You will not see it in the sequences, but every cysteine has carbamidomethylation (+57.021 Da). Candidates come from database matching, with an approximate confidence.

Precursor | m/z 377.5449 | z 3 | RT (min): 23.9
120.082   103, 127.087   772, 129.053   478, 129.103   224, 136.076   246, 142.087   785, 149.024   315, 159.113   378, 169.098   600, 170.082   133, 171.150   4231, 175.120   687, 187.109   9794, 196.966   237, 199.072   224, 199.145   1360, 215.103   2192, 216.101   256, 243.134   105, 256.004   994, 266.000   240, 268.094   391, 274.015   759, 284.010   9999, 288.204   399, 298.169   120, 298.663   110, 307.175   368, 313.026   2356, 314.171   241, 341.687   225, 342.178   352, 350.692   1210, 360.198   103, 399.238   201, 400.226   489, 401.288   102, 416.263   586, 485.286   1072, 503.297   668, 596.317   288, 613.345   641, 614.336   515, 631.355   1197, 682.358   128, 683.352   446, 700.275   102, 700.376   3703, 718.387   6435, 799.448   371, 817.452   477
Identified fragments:
int VV-CO: 171.150
y1: 175.120
a2: 187.109
int VV: 199.145
b2: 215.103
int SQ: 216.101
y2: 288.204
y5-H2O^2: 307.175
b3: 314.171
y6-H2O^2: 350.692
y3-NH3: 399.238
y7-H2O^2: 400.226
y3: 416.263
y4-H2O: 485.286
y4: 503.297
y5-H2O: 613.345
y5: 631.355
y6-H2O: 700.376
y6: 718.387
y7-H2O: 799.448
y7: 817.452
Ranking:
#1 DVVVSQSQLR | 99%
Chemical formula: C47H83N15O17 | Calculated monoisotopic mass: 1129.6091 Da | Precursor error: +3.3 ppm | Matched intensity: 63% | Cleavages seen: 8 of 9 | Protein match: Cytosolic 5'-nucleotidase 1A (NT5C1A, Q9BXI3) | Measured neutral mass: 1129.613 Da | Order taken from the database: D1-V2

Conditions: Organism(s): Homo sapiens. The protease used was trypsin. How were the ions fragmented? By HCD.